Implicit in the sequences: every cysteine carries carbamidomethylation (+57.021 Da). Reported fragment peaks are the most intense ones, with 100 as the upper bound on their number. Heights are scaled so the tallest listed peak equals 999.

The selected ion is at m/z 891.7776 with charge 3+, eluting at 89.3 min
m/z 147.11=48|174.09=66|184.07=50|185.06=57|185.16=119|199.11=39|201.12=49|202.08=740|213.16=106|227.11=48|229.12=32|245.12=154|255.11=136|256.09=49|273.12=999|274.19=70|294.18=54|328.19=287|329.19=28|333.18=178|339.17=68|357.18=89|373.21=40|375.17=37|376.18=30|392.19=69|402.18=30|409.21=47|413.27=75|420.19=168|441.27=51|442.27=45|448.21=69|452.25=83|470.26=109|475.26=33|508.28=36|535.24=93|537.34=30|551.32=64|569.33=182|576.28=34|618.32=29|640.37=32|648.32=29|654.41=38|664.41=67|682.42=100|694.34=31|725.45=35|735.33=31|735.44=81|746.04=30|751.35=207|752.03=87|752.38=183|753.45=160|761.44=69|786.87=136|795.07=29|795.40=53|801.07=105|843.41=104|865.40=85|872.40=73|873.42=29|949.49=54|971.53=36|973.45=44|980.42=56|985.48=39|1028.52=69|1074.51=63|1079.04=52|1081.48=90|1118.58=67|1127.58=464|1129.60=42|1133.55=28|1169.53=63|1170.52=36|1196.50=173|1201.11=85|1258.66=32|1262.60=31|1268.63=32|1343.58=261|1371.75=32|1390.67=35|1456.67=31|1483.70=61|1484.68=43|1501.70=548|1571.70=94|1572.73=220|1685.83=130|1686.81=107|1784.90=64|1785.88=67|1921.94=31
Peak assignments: y1 147.11, y3 333.18, y4 448.21, y5 535.24, y6 648.32, y8 872.40, y9 973.45, y10 1074.51, y14 1501.70, y14++ 751.35, y15 1572.73, y15++ 786.87, y16 1685.83, y16++ 843.41, y18++ 949.49, y20++ 1028.52, y21++ 1079.04, y22++ 1127.58, y23++ 1201.11, y23+++ 801.07, b2 202.08, b3 273.12, b4 420.19, y14-NH3 1484.68, y22-H2O++ 1118.58, b2-H2O 184.07, b2-NH3 185.06, b3-H2O 255.11, b3-NH3 256.09, b4-H2O 402.18, b19-NH3 1921.94, a2 174.09, a3 245.12, a4 392.19, int IV-CO 185.16, int PT 199.11, int SI 201.12, int IV 213.16, int PTGT 357.18, int TGTI 373.21, int PTGTI 470.26, int PTGTIV 569.33
Matches: {"NSAFPTGTIVLAPSGWTTHSISN(deam)GEK": 0.99}
Mods: deamidation on N23
Mass error: +1.0 ppm
Matched intensity: 62%
Bond coverage: 17 of 25
Species: Bos taurus
Order not fixed by the main ion series: N1-S2, G7-T8, I9-V10, P13-W16, H19-S20, G24-E25

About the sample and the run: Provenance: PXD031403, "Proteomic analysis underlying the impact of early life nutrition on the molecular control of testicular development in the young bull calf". The sample analysed here came from Bos taurus. Holstein bull calves were fed a high or moderate plane of nutrition for the first 12 weeks of life. Testes parenchyma proteomes were compared to see how early life nutrition affects testicular development. The sample: material: testes parenchyma. The sample was digested using trypsin. Spectra were recorded on Q Exactive using HCD fragmentation.